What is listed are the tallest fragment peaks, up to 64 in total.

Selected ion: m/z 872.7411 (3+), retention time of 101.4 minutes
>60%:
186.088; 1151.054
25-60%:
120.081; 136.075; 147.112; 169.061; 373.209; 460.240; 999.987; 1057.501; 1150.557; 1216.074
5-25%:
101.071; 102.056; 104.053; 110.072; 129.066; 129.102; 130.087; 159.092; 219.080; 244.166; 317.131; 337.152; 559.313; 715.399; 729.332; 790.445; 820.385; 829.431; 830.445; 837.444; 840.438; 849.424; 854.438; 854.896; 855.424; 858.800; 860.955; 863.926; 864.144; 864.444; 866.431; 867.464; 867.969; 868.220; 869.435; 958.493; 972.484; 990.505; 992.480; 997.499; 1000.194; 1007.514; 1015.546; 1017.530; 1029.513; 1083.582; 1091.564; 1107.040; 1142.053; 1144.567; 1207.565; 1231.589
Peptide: GQMSVDGFMRYLSGEENGVVSPEK
Reliability: 99%
Modifications: none; Elemental formula: C111H174N30O39S2; Theoretical neutral mass: 2615.1996 Da; Precursor mass error: +0.7 ppm; Explained intensity: 66%; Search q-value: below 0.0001; Order not shown by the fragments: G1-Q2, G7-L12, G14-E15, G18-V19, P22-E23
Labelled peaks: b(2) (186.088) | y(21)++ isotope (1151.054) | y(19)++ (1057.501) | imm. Y (136.075) | y(22)++ (1216.074) | y(3) (373.209) | y(21)++ (1150.557) | y(18)++ (999.987) | imm. F (120.081) | y(1) (147.112) | y(4) (460.240) | b(2)-NH3 (169.061) | y(20)++ (1107.040) | y(1)-H2O (129.102) | y(12) (1231.589) | imm. M (104.053) | y(1)-NH3 (130.087) | y(7) (715.399) | y(8) (829.431) | y(9) (958.493) | y(11) (1144.567) | y(22)-NH3++ (1207.565) | y(5) (559.313) | imm. Q (101.071) | y(21)-NH3++ (1142.053) | imm. E (102.056) | b(3) (317.131) | internal-MS (219.080)

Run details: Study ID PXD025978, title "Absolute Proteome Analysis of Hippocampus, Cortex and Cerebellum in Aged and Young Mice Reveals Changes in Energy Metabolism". Species: Mus musculus. Experimental condition: strain: C57BL/10J; extract: SDS lysate, MED FASP LysC and trypsin digest. The digesting enzyme was trypsin. Fragmentation by HCD; spectra measured on Q Exactive HF.